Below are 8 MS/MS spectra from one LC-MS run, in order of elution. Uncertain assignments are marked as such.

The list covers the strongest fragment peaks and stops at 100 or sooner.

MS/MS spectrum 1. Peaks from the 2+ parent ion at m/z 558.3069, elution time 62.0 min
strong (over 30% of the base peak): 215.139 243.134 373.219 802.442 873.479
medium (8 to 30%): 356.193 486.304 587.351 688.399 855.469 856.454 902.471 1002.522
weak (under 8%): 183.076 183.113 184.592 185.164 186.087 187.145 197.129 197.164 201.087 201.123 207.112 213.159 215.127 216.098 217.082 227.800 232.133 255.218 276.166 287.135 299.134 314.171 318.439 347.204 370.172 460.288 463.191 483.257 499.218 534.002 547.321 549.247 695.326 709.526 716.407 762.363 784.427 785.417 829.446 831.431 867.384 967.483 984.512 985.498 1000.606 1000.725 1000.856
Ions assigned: 276.166 = y2 +TR | 373.219 = y3 +P | 486.304 = y4 +I | 587.351 = y5 +T | 688.399 = y6 +T | 802.442 = y7 +N | 873.479 = y8 +A | 1002.522 = y9 +E | 243.134 = b2 +IE | 314.171 = b3 +A | 356.193 = y3-17 | 784.427 = y7-18 | 785.417 = y7-17 | 855.469 = y8-18 | 856.454 = y8-17 | 984.512 = y9-18 | 985.498 = y9-17 | 215.139 = a2 | 183.076 = int(EA-18) | 186.087 = int(AN) | 201.087 = int(EA) | 216.098 = int(NT) | 287.135 = int(ANT)
Ranking: {"IEANTTIPTR": "firm"}
Backbone bonds with an ion: 8 of 9
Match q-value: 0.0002
Taxon: Chlorobaculum tepidum
Observed mass: 1114.599 Da

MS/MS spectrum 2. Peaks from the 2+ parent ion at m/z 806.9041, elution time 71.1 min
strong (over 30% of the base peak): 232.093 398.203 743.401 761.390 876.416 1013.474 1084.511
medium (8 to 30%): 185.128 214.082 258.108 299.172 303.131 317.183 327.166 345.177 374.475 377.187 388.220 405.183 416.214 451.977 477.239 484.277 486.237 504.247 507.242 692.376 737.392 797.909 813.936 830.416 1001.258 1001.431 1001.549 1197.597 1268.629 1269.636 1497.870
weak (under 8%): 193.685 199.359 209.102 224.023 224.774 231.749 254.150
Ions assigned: 477.239 = y4 | 761.390 = y7 +GNL | 876.416 = y8 +N[Deamidated] | 1013.474 = y9 +H | 507.242 = y9^2+ | 1084.511 = y10 +A | 1197.597 = y11 +I | 1268.629 = y12 +A | 232.093 = b3 +SGS | 345.177 = b4 +L | 416.214 = b5 +A | 737.392 = b8 +IAH | 214.082 = b3-18 | 327.166 = b4-18 | 398.203 = b5-18 | 317.183 = a4 | 388.220 = a5 | 185.128 = int(LA) | 209.102 = int(AH) | 303.131 = int(TNS) | 1269.636 = y12 isotope
Ranking: {"SGSLAIAHN[Deamidated]GNLTNSR": "firm"}
Backbone bonds with an ion: 8 of 15
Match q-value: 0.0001
Taxon: Chlorobaculum tepidum
Observed mass: 1611.794 Da

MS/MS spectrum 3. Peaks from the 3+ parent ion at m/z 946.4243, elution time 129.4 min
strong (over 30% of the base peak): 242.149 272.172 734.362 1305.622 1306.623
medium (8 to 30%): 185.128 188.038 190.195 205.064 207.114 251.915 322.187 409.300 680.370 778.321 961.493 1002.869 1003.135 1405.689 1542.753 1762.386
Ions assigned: 322.187 = y2 +FR | 734.362 = y5 +PWE | 961.493 = y7 +VQ | 1305.622 = y10 +SQE | 185.128 = b2 +IA | 242.149 = b3 +G | 1306.623 = y10 isotope
Ranking: {"IAGMIDESM[Oxidation]DTDHVSQEVQPWEFR isolated at M+1": "fair", "IAGM[Oxidation]IDESMDTDHVSQEVQPWEFR isolated at M+1": "speculative"}
Taxon: Chlorobaculum tepidum
Observed mass: 2836.251 Da (M+1 peak)

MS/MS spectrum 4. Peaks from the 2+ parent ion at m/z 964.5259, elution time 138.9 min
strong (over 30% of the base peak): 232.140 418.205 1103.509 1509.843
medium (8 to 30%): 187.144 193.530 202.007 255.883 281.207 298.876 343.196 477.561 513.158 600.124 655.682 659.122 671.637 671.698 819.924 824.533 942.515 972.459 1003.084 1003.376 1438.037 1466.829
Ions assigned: 232.140 = y2 +GR | 418.205 = y4 +GE | 1103.509 = y11 | 343.196 = b4 | 824.533 = b8 | 1509.843 = b15 | 187.144 = a2
Ranking: {"TLGALLVRPASAFPDGEGR isolated at M+1": "tentative"}
Observed mass: 1927.037 Da (M+1 peak)

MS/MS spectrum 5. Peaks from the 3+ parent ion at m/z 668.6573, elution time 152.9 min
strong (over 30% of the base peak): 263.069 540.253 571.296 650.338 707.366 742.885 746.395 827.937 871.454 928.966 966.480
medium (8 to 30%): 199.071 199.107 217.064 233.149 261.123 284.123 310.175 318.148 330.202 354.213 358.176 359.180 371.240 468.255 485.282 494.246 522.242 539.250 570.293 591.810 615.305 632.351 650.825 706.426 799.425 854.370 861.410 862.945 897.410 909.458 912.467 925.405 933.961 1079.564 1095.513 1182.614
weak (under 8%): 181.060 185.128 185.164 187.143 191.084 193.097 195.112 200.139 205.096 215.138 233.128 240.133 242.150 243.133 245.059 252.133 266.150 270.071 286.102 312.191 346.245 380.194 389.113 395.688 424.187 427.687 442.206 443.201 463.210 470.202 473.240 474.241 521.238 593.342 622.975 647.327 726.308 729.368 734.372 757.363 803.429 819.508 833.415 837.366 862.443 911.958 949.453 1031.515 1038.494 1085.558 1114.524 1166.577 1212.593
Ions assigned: nothing assigned
Ranking: no reliable match
Observed mass: 2002.950 Da

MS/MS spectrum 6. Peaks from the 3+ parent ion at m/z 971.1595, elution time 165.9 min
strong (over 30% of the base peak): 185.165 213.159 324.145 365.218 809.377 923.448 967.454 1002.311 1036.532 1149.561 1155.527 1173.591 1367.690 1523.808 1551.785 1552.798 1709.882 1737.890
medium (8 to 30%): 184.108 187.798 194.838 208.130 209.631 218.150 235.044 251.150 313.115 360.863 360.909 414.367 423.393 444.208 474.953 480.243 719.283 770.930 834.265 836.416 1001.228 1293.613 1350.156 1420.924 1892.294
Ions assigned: 218.150 = y2 +AK | 365.218 = y3 +F | 480.243 = y4 +D | 836.416 = y7 +NEI | 923.448 = y8 +S | 1036.532 = y9 +I | 1173.591 = y10 +H | 1149.561 = y20^2+ | 213.159 = b2 +VL | 1367.690 = b13 | 1737.890 = b16 +IAW | 185.165 = a2 | 1709.882 = a16 | 251.150 = int(HI) | 324.145 = int(WH) | 444.208 = int(ISNE)
Ranking: {"VLIATDPDREGEAIAWHISNEIDFAK isolated at M+1": "good"}
Backbone bonds with an ion: 10 of 25
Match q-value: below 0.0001
Taxon: Chlorobaculum tepidum
Observed mass: 2910.457 Da (M+1 peak)

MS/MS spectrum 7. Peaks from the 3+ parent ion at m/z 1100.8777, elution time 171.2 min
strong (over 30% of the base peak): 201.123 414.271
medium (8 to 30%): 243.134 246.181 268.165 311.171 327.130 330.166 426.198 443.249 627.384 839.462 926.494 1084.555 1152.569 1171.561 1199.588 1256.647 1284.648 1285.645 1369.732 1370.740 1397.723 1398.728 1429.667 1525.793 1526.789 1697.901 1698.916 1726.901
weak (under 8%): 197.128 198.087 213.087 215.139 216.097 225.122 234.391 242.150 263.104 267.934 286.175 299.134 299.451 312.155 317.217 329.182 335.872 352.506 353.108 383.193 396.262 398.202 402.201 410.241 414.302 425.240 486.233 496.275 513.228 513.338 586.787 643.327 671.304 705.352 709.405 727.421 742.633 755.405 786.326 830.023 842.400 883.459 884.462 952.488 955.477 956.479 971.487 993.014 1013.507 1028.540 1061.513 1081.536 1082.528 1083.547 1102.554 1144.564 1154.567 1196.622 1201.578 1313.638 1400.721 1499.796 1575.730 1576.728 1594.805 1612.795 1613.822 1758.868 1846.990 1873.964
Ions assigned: 246.181 = y2 +VK | 317.217 = y3 +A | 414.271 = y4 +P | 513.338 = y5 +V | 627.384 = y6 +N | 839.462 = y8 +PD | 926.494 = y9 +S | 1084.555 = y11 +GT | 1199.588 = y12 +N[Deamidated] | 1313.638 = y13 +N | 1575.730 = y15 +FD | 201.123 = b2 +SL | 330.166 = b3 +E | 443.249 = b4 +L | 643.327 = b6 +AE | 1171.561 = b11 | 1284.648 = b12 +L | 1397.723 = b13 +L | 1525.793 = b14 +Q | 1612.795 = b15 +S | 396.262 = y4-18 | 312.155 = b3-18 | 425.240 = b4-18 | 496.275 = b5-18 | 1594.805 = b15-18 | 1256.647 = a12 | 1369.732 = a13 | 197.128 = int(VP) | 198.087 = int(QS-18) | 213.087 = int(PD) | 215.139 = int(LE-28) | 216.097 = int(QS) | 225.122 = int(LE-18) | 242.150 = int(LQ) | 243.134 = int(LE) | 263.104 = int(FD) | 268.165 = int(VPA) | 311.171 = int(NVP) | 327.130 = int(PDN) | 329.182 = int(LQS) | 426.198 = int(PDNV) | 1285.645 = b12 isotope | 1370.740 = a13 isotope | 1398.728 = b13 isotope | 1526.789 = b14 isotope | 1576.728 = y15 isotope
Ranking: {"SLELAEGADRELLQSIFDNN[Deamidated]GTSPDNVPAVK": "firm"}
Backbone bonds with an ion: 20 of 30
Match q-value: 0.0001
Taxon: Chlorobaculum tepidum
Observed mass: 3299.611 Da

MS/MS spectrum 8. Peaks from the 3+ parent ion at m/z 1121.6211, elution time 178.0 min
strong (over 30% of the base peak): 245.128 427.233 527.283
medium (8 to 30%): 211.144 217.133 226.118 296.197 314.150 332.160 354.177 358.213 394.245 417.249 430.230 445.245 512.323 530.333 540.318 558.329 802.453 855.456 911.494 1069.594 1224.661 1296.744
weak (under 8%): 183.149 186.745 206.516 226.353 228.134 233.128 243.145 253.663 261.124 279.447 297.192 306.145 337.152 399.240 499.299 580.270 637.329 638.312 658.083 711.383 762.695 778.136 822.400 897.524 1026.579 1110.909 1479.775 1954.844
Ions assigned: 430.230 = y4 | 527.283 = y5 +P | 855.456 = y8 +TVQ | 1069.594 = y10 +TI | 1296.744 = y12 +KV | 211.144 = b2 +LP | 358.213 = b3 +F | 445.245 = b4 +S | 558.329 = b5 +L | 802.453 = b7 +PF | 637.329 = y6-18 | 638.312 = y6-17 | 427.233 = b4-18 | 540.318 = b5-18 | 897.524 = b8-18 | 183.149 = a2 | 417.249 = a4 | 530.333 = a5 | 217.133 = int(PF-28) | 226.118 = int(PQ) | 228.134 = int(VQ) | 245.128 = int(PF) | 297.192 = int(PAK) | 314.150 = int(PFS-18) | 332.160 = int(PFS) | 354.177 = int(PQQ) | 394.245 = int(PPAK) | 711.383 = int(PFLPQQ)
Ranking: {"LPFSLPFLPQQPQATASLEKVTITVQPPAKD isolated at M+1": "fair", "LPFSLPFLPQ[Deamidated]QPQATASLEKVTITVQPPAKD": "speculative", "LPFSLPFLPQQPQ[Deamidated]ATASLEKVTITVQPPAKD": "speculative", "LPFSLPFLPQQ[Deamidated]PQATASLEKVTITVQPPAKD": "speculative"}
Taxon: Chlorobaculum tepidum
Observed mass: 3361.841 Da (M+1 peak)

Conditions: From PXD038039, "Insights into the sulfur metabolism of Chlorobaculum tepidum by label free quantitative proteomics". Sample origin: Chlorobaculum tepidum TLS. Enzyme: trypsin. Fragmented by HCD.